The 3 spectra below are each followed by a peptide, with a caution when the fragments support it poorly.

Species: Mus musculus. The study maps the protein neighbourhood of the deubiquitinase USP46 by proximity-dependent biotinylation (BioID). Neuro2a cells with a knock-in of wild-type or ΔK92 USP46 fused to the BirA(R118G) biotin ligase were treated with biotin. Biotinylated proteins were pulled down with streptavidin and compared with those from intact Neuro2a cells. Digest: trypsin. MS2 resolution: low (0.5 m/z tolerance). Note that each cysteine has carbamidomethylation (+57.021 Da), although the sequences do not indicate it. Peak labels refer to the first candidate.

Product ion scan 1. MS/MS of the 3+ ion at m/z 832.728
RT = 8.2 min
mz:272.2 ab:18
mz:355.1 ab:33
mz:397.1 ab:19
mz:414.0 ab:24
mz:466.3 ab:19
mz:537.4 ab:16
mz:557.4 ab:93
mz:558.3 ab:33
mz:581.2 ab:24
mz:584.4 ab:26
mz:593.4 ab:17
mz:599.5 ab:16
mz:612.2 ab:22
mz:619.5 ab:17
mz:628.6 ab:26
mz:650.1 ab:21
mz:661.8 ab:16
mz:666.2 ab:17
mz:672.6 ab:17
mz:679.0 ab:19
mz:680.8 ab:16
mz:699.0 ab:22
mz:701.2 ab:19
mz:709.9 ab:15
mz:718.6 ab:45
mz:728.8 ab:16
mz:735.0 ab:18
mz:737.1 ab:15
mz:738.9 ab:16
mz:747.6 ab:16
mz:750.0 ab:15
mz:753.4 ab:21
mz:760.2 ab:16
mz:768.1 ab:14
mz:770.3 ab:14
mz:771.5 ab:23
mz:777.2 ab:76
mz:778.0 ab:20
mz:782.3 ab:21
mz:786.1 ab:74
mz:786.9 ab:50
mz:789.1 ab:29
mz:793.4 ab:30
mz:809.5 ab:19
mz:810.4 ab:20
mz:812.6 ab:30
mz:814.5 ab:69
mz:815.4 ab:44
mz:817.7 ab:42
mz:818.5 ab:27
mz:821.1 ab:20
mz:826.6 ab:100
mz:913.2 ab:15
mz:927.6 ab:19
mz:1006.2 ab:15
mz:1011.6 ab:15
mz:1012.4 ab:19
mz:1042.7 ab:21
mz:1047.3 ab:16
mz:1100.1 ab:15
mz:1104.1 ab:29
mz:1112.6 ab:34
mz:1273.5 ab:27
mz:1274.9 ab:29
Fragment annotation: 272.2 -> y2, 414.0 -> y8++, 557.4 -> y5, 558.3 -> y5 iso1, 612.2 -> y12++, 672.6 -> y6, 699.0 -> y14++, 718.6 -> y15-H2O++, 777.2 -> b16-H2O++, 786.1 -> b16++, 809.5 -> y8-NH3, 826.6 -> y8, 1011.6 -> y20++, 1047.3 -> y21++ or b22-H2O++, 1112.6 -> b23++, 1273.5 -> b13
Leading candidate: DSEAAERGPEGSSPEAVPGDATIPR with an M+1 precursor
Chance of being right: 99%
Elemental formula: C102H163N31O42; Protein match: Polyamine-modulated factor 1 (Pmf1, Q9CPV5); Protein's organism: Mus musculus

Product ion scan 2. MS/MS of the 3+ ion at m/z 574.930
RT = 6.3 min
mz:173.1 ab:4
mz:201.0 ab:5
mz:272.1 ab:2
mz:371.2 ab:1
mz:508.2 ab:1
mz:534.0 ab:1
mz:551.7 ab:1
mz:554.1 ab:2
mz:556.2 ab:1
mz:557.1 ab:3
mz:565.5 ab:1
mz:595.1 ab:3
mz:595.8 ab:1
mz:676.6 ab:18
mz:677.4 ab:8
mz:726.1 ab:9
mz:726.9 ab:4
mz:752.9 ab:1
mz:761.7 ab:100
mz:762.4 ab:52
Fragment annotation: 173.1 -> a2, 201.0 -> b2, 272.1 -> b3, 371.2 -> b4, 595.1 -> y10++, 676.6 -> y11++, 726.1 -> y12++, 761.7 -> y13++
Leading candidate: TVAVYSEQDTGQ(+0.98)MHR
Chance of being right: 40%
Runners-up: TVAVYSEQ(+0.98)DTGQMHR (confidence 40%)

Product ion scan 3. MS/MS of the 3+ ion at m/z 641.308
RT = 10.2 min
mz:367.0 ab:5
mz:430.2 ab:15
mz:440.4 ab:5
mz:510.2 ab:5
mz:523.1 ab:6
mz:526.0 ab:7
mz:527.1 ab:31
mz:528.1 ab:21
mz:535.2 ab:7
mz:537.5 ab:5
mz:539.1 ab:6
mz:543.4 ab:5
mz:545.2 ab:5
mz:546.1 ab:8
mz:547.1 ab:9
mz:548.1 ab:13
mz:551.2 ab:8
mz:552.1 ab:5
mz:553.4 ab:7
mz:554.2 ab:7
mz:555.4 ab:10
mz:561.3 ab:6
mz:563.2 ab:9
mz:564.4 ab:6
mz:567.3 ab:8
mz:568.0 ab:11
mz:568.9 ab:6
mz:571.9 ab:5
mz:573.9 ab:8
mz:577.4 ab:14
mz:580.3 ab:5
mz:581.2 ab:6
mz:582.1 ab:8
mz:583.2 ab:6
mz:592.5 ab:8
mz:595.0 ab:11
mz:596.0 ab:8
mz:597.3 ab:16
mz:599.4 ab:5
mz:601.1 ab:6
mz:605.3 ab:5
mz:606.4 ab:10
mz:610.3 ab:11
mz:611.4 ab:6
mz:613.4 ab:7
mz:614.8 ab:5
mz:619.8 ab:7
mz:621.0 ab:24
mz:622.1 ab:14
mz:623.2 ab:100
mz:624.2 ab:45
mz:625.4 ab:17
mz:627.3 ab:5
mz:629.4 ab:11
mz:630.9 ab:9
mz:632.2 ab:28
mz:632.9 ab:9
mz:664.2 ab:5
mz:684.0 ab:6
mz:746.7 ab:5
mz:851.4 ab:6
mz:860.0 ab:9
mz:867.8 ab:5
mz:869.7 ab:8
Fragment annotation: 430.2 -> y4, 555.4 -> b6, 563.2 -> y10++, 577.4 -> y5, 860.0 -> y17++
Leading candidate: TTPAPSPGSANESFFAPSR with an M+1 precursor
Chance of being right: 55%